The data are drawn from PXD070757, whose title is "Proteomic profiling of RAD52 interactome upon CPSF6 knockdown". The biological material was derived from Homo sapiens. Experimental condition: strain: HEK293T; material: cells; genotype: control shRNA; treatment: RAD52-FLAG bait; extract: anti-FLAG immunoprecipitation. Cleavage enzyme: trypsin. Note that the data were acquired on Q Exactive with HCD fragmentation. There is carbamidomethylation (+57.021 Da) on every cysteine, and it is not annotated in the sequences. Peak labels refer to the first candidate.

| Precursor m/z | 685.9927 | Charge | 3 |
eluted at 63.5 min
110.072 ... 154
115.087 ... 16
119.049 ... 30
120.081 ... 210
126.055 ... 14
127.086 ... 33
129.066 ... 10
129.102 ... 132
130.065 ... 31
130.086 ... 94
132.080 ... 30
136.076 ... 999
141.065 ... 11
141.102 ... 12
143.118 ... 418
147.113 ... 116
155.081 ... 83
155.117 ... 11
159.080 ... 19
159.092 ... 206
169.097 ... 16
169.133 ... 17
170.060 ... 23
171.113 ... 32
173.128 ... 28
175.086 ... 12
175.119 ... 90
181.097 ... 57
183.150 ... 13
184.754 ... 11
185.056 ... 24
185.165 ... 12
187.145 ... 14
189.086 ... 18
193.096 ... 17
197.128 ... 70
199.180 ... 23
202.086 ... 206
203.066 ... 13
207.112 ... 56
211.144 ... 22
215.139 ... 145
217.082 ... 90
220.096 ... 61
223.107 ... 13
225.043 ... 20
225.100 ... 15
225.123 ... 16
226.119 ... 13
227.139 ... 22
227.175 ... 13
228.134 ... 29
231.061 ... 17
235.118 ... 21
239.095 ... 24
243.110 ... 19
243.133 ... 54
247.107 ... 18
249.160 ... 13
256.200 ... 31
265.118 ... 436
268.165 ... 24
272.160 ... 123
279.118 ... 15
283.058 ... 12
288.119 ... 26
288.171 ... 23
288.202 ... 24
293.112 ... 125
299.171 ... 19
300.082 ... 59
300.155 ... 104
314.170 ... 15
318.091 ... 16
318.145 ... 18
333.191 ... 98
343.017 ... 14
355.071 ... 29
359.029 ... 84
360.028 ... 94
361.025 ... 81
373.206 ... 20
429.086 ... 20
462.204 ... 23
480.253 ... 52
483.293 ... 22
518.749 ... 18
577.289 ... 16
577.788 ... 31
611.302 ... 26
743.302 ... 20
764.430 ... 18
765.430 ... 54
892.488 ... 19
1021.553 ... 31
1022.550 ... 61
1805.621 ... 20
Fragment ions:
mz,ion
147.113,y1 +K
333.191,y2 +W
611.302,y4 +MF
1021.553,y8
293.112,b2 +YE
129.102,y1-H2O
130.086,y1-NH3
265.118,a2
127.086,internal PG-CO
155.081,internal PG
187.145,internal TI-CO
197.128,internal TI-H2O
215.139,internal TI
235.118,internal HP
279.118,internal MF
318.145,internal PGY
110.072,imm H
120.081,imm F
136.076,imm Y
159.092,imm W
Putative peptide: YEPGYNSSHPTIVMFWK [0.90]
PTMs: none
Chemical formula: C97H134N22O26S
Mass error: +0.1 ppm
Intensity explained: 51%
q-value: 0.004